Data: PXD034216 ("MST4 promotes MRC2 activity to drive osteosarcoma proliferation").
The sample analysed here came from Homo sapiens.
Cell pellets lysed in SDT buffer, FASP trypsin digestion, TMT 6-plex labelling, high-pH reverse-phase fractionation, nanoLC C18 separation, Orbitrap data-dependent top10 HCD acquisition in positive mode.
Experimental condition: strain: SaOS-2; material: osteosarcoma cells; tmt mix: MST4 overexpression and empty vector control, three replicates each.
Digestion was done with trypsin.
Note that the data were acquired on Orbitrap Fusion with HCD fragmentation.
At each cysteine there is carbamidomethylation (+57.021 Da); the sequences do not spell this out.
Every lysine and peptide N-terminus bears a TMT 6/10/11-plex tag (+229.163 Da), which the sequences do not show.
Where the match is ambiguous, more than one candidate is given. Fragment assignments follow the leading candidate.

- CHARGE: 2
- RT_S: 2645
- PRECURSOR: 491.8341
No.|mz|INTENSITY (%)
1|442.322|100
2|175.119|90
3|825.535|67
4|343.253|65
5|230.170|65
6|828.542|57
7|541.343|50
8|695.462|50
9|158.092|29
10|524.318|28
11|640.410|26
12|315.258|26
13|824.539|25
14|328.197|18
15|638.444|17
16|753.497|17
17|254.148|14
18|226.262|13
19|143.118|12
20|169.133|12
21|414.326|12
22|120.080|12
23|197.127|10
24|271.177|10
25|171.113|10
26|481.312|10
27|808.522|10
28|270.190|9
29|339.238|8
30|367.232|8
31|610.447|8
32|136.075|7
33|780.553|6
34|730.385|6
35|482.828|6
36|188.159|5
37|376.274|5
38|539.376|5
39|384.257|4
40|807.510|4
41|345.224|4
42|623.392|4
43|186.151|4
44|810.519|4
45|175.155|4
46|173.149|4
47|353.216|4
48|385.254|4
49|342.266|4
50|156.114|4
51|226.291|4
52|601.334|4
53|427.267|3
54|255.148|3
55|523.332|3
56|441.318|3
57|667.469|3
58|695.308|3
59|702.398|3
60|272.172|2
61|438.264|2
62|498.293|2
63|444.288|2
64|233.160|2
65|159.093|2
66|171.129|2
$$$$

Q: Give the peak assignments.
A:
- 442.32: b2
- 175.12: y1
- 343.25: b1
- 230.17: cleaved tag
- 541.34: y5
- 695.46: b5
- 158.09: y1-NH3
- 524.32: y5-NH3
- 640.41: y6
- 315.26: a1
- 328.20: y3-NH3
- 638.44: b4
- 254.15: internal-PVG
- 143.12: internal-GL-CO
- 169.13: internal-VP-CO
- 414.33: a2
- 197.13: internal-VP
- 271.18: y5^2+
- 171.11: internal-GL
- 270.19: y2-H2O
- 367.23: internal-PVGL
- 610.45: a4
- 482.83: precursor-H2O^2+
- 539.38: b3
- 345.22: y3
- 623.39: y6-NH3
- 353.22: internal-VPVG
- 427.27: y4-NH3
- 667.47: a5
- 444.29: y4

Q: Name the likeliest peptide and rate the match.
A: LVPVGLR [near certain, 99%]

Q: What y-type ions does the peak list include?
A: y1, y3, y4, y5 and y6.

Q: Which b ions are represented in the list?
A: b1, b2, b3, b4 and b5.

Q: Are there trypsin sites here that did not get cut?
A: No missed sites.

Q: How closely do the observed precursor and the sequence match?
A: From the calculated m/z, 491.8342, an error of -0.1 ppm follows.